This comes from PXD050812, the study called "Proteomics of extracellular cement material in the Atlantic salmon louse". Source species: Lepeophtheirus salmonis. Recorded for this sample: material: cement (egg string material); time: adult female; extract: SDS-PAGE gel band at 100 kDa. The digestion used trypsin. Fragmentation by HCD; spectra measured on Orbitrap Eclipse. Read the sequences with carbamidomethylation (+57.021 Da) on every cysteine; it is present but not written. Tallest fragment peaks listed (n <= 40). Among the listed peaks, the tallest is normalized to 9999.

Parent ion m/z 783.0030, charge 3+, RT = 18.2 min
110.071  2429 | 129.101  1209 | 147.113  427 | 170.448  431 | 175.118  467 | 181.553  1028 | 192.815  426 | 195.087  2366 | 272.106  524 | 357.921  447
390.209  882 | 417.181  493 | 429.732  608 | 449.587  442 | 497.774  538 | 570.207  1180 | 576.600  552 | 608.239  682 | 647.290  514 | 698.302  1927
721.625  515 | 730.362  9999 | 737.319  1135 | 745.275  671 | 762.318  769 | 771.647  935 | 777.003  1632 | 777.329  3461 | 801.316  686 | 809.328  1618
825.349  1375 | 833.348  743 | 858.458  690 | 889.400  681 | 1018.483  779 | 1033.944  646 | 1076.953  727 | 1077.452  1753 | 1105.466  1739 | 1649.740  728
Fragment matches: 110.071 -> imm(H), 175.118 -> y1, 195.087 -> b2, 390.209 -> y4, 429.732 -> y8++, 570.207 -> b5, 608.239 -> b10++, 698.302 -> b6, 730.362 -> y7, 737.319 -> y19+++, 745.275 -> b12++, 777.003 -> precursor-H2O+++, 777.329 -> precursor-NH3+++, 809.328 -> b13++, 825.349 -> y14++, 858.458 -> y8, 889.400 -> y15++, 1018.483 -> y9, 1076.953 -> y18++, 1077.452 -> y18++ isotope, 1105.466 -> y19++
Best match: HGSCQKPMECNCKPGWTGGR (very strong)
Mods: only the fixed ones
Theoretical neutral mass: 2345.9874 Da
Cleavages seen: 10 of 19
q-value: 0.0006
Residues the ladder does not order: S3-Q5, P7-C10, P14-W16, T17-G19